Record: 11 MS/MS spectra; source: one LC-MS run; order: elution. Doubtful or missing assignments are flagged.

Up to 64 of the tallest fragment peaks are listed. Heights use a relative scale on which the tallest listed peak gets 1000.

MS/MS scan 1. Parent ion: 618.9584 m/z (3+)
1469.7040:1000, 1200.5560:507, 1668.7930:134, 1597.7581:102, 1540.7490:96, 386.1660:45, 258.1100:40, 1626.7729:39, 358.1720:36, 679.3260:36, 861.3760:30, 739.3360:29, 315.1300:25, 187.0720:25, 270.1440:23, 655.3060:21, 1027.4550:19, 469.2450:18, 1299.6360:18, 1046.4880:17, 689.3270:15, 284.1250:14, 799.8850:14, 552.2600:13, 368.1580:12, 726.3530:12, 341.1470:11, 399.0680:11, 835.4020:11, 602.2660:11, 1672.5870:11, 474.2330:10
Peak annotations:
- y4, 474.2330
- y7 +SGA, 689.3270
- y9 +GD, 861.3760
- y11 +GK, 1046.4880
- y12^2 +G, 552.2600
- y13 +P, 1200.5560
- y14 +V, 1299.6360
- y16 +P(ox)G, 1469.7040
- y17 +A, 1540.7490
- y18 +G, 1597.7581
- y19 +A, 1668.7930
- b2 +GE, 187.0720
- b3 +A, 258.1100
- b4 +G, 315.1300
- b5 +A, 386.1660
- b8 +P(ox)GV, 655.3060
- y16-18^2, 726.3530
- b5-18, 368.1580
- b18-17^2, 739.3360
- a5, 358.1720
- internal P(ox)GV, 270.1440
Leading candidate: GEAGAP(ox)GVPGGKGDSGAP(ox)GER
Certainty: 75%
Could also be: none of these - 25%
Measured neutral mass: 1853.853 Da

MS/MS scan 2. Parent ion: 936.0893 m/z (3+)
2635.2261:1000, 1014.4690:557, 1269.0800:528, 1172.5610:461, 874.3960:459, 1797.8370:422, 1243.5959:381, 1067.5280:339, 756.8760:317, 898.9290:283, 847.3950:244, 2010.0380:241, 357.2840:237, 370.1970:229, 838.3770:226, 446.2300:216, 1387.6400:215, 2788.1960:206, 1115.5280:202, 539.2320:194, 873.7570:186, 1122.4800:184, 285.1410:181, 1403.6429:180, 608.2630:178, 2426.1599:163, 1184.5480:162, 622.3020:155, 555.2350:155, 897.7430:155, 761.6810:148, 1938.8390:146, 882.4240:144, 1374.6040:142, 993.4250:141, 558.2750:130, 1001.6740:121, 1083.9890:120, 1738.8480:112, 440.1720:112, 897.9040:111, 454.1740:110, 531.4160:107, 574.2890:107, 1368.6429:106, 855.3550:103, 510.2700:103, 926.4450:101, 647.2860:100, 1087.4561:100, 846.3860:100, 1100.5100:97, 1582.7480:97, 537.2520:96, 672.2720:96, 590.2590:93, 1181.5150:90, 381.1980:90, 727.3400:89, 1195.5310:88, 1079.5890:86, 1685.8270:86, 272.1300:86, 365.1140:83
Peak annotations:
- y4, 446.2300
- y5 +Q, 574.2890
- y9, 874.3960
- y11 +P(ox)K, 1115.5280
- y11^2, 558.2750
- y12 +G, 1172.5610
- y13 +A, 1243.5959
- y13^2, 622.3020
- y16^2 +P(ox)GV, 756.8760
- y19^2 +P(ox)GN, 898.9290
- y22^2 +SGS, 1014.4690
- y28^2, 1269.0800
- b5, 440.1720
- b7 +PA, 608.2630
- b7-18, 590.2590
- b8-18, 647.2860
- parent^2, 1403.6429
Leading candidate: DGPP(ox)GPAGNSGSP(ox)GNP(ox)GVAGP(ox)KGDAGQP(ox)GEK
Certainty: 35%
Could also be: none of these - 65%
Measured neutral mass: 2805.246 Da

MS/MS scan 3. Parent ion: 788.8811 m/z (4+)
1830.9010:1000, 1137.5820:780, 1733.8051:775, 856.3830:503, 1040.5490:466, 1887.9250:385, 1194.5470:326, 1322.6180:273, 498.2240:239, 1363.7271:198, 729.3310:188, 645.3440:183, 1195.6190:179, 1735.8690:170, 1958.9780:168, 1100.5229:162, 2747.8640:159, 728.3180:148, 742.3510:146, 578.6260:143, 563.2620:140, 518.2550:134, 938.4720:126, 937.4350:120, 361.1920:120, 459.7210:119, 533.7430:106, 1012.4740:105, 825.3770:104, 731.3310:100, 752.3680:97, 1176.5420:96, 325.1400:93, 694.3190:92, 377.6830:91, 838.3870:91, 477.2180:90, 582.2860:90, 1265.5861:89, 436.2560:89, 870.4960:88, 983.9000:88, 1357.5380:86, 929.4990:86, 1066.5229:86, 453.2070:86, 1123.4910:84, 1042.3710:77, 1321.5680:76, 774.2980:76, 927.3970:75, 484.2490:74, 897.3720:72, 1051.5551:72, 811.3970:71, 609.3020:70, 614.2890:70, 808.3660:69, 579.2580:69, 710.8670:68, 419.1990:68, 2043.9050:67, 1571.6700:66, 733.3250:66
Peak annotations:
- y8, 870.4960
- y10 +P(ox)G, 1040.5490
- y11 +P, 1137.5820
- y19^3, 578.6260
- y20 +P, 1830.9010
- y21 +G, 1887.9250
- y22 +A, 1958.9780
- y25^2 +P(ox)GA, 1100.5229
- b8, 742.3510
- b10 +GG, 856.3830
- b11^2 +P, 477.2180
- b12^2 +P(ox), 533.7430
- b13 +G, 1123.4910
- b14 +A, 1194.5470
- b15 +A, 1265.5861
- b16 +G, 1322.6180
- b21, 1733.8051
- b14-18, 1176.5420
Leading candidate: GAP(ox)GEKGEGGPP(ox)GAAGPP(ox)GGSGPAGPP(ox)GPQGVKGER
Certainty: 30%
Could also be: none of these - 70%
Measured neutral mass: 3151.495 Da

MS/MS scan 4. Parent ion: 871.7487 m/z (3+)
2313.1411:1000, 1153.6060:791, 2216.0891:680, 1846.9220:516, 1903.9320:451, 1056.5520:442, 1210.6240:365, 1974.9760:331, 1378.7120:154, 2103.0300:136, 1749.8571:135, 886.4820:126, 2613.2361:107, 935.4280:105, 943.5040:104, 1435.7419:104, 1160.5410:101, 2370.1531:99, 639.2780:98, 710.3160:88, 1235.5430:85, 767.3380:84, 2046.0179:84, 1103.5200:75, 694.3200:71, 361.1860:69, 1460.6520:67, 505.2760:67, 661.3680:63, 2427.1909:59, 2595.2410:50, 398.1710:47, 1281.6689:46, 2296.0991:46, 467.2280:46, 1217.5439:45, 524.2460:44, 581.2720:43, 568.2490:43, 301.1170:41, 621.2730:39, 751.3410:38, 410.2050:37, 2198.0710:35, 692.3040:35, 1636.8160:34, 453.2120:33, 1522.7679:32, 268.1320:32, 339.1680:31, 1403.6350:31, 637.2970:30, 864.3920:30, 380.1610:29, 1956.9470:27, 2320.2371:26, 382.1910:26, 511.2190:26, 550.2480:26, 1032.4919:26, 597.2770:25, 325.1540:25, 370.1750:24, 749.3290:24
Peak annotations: no assignments
Leading candidate: unknown
Measured neutral mass: 2612.224 Da

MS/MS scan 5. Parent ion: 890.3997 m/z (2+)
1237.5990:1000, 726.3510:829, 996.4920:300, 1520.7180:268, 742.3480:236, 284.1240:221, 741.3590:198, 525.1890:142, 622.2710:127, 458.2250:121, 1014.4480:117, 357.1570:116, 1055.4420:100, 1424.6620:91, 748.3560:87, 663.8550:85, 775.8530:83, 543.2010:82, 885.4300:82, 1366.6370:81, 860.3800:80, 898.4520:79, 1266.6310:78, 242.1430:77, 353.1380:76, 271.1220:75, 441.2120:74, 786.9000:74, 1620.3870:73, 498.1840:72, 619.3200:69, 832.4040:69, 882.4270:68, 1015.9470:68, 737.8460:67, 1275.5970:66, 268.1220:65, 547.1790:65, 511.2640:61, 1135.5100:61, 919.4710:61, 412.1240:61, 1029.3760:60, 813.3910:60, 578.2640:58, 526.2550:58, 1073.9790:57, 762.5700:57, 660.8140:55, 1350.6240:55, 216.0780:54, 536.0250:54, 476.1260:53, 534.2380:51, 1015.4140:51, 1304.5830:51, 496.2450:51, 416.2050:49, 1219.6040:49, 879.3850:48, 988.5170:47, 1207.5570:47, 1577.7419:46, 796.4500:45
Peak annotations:
- y7, 726.3510
- y9 +GV, 882.4270
- y10 +N, 996.4920
- y13 +P(ox)GA, 1237.5990
- y14 +E, 1366.6370
- y16 +PG, 1520.7180
- b6, 543.2010
- y4-17, 441.2120
- y13-18, 1219.6040
- b6-18, 525.1890
- internal PGE, 284.1240
Leading candidate: DGSPGEP(ox)GANGVPGNPGER
Certainty: 35%
Could also be: none of these - 65%
Measured neutral mass: 1778.785 Da

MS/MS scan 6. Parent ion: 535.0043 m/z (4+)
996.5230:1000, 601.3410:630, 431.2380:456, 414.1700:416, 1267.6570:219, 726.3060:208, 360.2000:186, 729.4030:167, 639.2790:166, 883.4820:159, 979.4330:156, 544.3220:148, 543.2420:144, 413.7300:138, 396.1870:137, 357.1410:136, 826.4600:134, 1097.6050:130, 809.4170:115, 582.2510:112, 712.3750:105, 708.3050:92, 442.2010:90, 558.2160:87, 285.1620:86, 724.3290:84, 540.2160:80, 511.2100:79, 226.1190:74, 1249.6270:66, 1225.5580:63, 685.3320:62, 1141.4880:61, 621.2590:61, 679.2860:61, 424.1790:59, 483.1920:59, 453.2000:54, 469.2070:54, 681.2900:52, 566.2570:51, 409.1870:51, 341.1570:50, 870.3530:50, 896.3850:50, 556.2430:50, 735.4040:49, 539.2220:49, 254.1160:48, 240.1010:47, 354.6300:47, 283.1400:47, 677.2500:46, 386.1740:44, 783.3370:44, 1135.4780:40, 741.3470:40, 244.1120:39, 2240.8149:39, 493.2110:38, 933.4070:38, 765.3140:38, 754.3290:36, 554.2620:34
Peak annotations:
- y3 +GQR, 360.2000
- y4 +A, 431.2380
- y5 +I, 544.3220
- y6 +G, 601.3410
- y7 +Q, 729.4030
- y8 +P, 826.4600
- y8^2, 413.7300
- y9 +G, 883.4820
- y10 +P(ox), 996.5230
- y13 +P(ox)GT, 1267.6570
- b5, 386.1740
- b7 +DG, 558.2160
- b9 +PA, 726.3060
- b10 +G, 783.3370
- b11 +S, 870.3530
- b14 +P(ox)GT, 1141.4880
- y7-17, 712.3750
- y8-17, 809.4170
- y13-18, 1249.6270
- b3-18, 240.1010
- b6-18, 483.1920
- b9-18, 708.3050
- b10-18, 765.3140
- internal PQ, 226.1190
- internal GPQ, 283.1400
- internal P(ox)GAD, 357.1410
- internal P(ox)GPQ, 396.1870
Leading candidate: GSP(ox)GADGPAGSP(ox)GTP(ox)GPQGIAGQR
Certainty: 70%
Could also be: none of these - 30%
Measured neutral mass: 2135.988 Da

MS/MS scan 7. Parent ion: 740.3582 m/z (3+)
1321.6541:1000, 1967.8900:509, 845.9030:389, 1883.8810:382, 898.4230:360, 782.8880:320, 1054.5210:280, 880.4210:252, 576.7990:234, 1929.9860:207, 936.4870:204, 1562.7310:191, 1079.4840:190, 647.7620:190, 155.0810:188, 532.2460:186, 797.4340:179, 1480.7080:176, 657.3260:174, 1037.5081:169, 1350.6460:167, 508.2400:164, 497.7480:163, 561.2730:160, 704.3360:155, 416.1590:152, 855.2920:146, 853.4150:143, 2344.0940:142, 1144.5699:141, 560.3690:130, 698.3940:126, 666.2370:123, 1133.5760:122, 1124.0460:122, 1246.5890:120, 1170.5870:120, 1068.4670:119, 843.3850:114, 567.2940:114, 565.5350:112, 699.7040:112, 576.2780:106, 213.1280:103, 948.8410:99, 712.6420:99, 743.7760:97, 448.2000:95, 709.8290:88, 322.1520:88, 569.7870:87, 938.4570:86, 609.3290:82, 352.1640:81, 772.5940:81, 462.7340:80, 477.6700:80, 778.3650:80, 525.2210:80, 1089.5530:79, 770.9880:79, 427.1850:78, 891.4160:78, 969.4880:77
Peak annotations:
- y12, 1054.5210
- y13^2 +P, 576.2780
- y15 +P(ox)G, 1321.6541
- y18 +P(ox)GA, 1562.7310
- y20^2 +GA, 845.9030
- b8, 657.3260
- b11 +P(ox)GA, 898.4230
- y7-18, 609.3290
- y12-17, 1037.5081
- y13-18, 1133.5760
- y13-18^2, 567.2940
- b11-18, 880.4210
Leading candidate: GETGALGAP(ox)GAP(ox)GPP(ox)GSP(ox)GPAGPTGK
Certainty: 25%
Could also be: none of these - 75%
Measured neutral mass: 2218.053 Da

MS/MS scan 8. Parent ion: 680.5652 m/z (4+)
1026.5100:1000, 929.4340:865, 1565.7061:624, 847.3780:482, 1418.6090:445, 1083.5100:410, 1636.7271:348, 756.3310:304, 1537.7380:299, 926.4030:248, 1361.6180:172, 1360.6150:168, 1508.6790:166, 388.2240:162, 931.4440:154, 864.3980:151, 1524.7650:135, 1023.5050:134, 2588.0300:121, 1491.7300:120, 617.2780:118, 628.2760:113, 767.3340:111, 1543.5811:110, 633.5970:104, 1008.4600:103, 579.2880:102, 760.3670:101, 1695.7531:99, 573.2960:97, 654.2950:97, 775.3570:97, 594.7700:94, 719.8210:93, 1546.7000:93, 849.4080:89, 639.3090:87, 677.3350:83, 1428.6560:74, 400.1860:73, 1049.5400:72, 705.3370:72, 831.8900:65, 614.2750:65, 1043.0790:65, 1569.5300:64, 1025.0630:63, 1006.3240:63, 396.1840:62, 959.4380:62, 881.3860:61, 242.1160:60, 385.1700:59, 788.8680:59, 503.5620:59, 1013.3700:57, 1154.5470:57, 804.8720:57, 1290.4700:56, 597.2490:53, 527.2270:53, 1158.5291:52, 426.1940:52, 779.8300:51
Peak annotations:
- y4, 388.2240
- y6 +GQ, 573.2960
- y10, 929.4340
- y12 +GP, 1083.5100
- y13 +A, 1154.5470
- y28^3, 864.3980
- b3 +GAP(ox), 242.1160
- b8, 756.3310
- b10 +P(ox)G, 926.4030
- b15, 1361.6180
- b16 +G, 1418.6090
- b17 +F, 1565.7061
- b18 +A, 1636.7271
- b19^2 +G, 847.3780
- y9-17^2, 400.1860
- y11-18, 1008.4600
- b9-18^2, 426.1940
Leading candidate: GAP(ox)GDRGEP(ox)GPP(ox)GPAGFAGPP(ox)GADGQP(ox)GAK
Certainty: 35%
Could also be: none of these - 65%
Measured neutral mass: 2718.232 Da

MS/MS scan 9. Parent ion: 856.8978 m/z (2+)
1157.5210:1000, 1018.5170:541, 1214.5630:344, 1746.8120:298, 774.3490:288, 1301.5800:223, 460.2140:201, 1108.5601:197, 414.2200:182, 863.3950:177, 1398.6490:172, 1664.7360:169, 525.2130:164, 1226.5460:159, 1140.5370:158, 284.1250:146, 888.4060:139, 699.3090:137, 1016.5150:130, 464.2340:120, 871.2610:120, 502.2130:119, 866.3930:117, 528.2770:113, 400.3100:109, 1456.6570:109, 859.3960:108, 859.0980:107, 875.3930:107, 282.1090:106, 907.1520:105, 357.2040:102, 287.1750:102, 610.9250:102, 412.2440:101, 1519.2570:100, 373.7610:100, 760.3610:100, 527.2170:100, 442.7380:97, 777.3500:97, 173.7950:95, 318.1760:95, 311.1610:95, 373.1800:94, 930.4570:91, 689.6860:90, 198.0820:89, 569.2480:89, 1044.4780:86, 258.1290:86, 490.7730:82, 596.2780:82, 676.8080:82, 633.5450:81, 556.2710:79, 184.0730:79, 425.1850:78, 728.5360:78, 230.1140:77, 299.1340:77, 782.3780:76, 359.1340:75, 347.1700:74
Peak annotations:
- y3 +GDR, 347.1700
- y4 +P(ox), 460.2140
- y7 +P(ox)GF, 777.3500
- y10 +P(ox)GP, 1044.4780
- y11 +P(ox), 1157.5210
- y12 +G, 1214.5630
- y13 +S, 1301.5800
- y14 +P, 1398.6490
- b7, 556.2710
- b9 +P(ox)P(ox), 782.3780
- a7, 528.2770
- internal GP(ox)P(ox), 284.1250
- internal GPSG, 299.1340
Leading candidate: GISGPSGP(ox)P(ox)GPP(ox)GFP(ox)GDR
Certainty: 65%
Could also be: none of these - 35%
Measured neutral mass: 1711.781 Da

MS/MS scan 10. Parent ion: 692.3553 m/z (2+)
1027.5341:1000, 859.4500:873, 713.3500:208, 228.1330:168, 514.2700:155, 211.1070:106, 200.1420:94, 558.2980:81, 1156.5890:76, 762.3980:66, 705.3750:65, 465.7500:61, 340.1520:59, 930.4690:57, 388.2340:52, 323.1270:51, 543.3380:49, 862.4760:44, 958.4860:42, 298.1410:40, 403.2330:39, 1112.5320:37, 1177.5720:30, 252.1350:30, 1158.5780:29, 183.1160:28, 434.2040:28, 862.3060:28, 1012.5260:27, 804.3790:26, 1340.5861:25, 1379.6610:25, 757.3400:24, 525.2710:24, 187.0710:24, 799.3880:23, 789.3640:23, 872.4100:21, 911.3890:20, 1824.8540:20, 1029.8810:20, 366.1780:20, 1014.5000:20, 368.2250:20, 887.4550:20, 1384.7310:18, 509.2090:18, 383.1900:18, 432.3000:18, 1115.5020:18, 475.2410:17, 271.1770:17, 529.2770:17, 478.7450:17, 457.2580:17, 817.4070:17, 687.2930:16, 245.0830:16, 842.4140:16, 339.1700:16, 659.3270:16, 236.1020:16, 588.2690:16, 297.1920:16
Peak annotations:
- y4, 457.2580
- y5 +T, 558.2980
- y6 +F, 705.3750
- y7 +G, 762.3980
- y8 +P, 859.4500
- y9 +A, 930.4690
- y9^2, 465.7500
- y10 +P, 1027.5341
- y10^2, 514.2700
- y11 +E, 1156.5890
- b2 +NL, 228.1330
- b5 +EPA, 525.2710
- b11, 1112.5320
- y8-17, 842.4140
- b2-17, 211.1070
- b3-18, 339.1700
- b3-17, 340.1520
- a2, 200.1420
- internal EPA, 298.1410
- internal FTAN, 434.2040
Leading candidate: NLEPAPGFTANPR
Certainty: 99%
Could also be: none in contention
Theoretical neutral mass: 1382.6943 Da
Bond coverage: 9 of 12
Measured neutral mass: 1382.696 Da

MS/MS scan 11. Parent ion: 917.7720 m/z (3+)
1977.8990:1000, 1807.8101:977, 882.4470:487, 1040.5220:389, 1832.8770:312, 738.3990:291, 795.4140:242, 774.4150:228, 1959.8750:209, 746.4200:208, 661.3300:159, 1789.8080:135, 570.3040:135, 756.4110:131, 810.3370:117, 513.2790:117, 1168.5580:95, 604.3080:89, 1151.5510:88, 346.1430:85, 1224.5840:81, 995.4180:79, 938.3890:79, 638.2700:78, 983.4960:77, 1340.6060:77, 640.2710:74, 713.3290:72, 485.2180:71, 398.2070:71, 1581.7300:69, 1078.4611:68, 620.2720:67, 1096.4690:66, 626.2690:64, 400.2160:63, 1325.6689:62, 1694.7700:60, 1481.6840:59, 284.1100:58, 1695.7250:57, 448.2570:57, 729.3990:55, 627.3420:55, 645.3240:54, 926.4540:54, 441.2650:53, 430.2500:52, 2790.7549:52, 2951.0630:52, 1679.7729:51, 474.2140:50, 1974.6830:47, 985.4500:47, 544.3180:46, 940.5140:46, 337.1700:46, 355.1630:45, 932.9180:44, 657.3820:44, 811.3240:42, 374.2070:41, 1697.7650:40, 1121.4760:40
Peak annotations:
- y5, 513.2790
- y6 +G, 570.3040
- y8 +PA, 738.3990
- y9 +G, 795.4140
- y9^2, 398.2070
- y10 +S, 882.4470
- y11 +T, 983.4960
- y12 +G, 1040.5220
- y13 +Q, 1168.5580
- y15 +GD, 1340.6060
- y18 +GPS, 1581.7300
- y19 +P(ox), 1694.7700
- y20 +P(ox), 1807.8101
- y21^2 +G, 932.9180
- y22 +P(ox), 1977.8990
- b6, 604.3080
- b7 +G, 661.3300
- b8 +L, 774.4150
- y13-17, 1151.5510
- y20-18, 1789.8080
- y22-18, 1959.8750
- b8-18, 756.4110
- a8, 746.4200
- internal P(ox)GPS, 355.1630
Leading candidate: GFTGLQGLP(ox)GP(ox)P(ox)GPSGDQGTSGPAGPSGPR
Certainty: 80%
Could also be: GFTGLQGLP(ox)GPP(ox)GP(ox)SGDQGTSGPAGPSGPR - 10%; none of these - 10%
Measured neutral mass: 2750.294 Da

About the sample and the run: Source species: Rattus norvegicus. The study compares decellularization protocols for rat diaphragms using 1% or 0.1% sodium dodecyl sulfate or 4% sodium deoxycholate, applied by orbital shaking or retrograde perfusion through the vena cava. Decellularized matrices were assessed by DNA quantification, biomechanics, histology, electron microscopy and proteomics. About 5 mg decellularized diaphragm tissue was homogenized and lyophilized, then digested by filter-aided sample preparation (FASP). Nano-LC (UltiMate 3000) coupled to an ESI-QTOF Impact II mass spectrometer. The digest was prepared with trypsin. Mass spectrometer: impact II.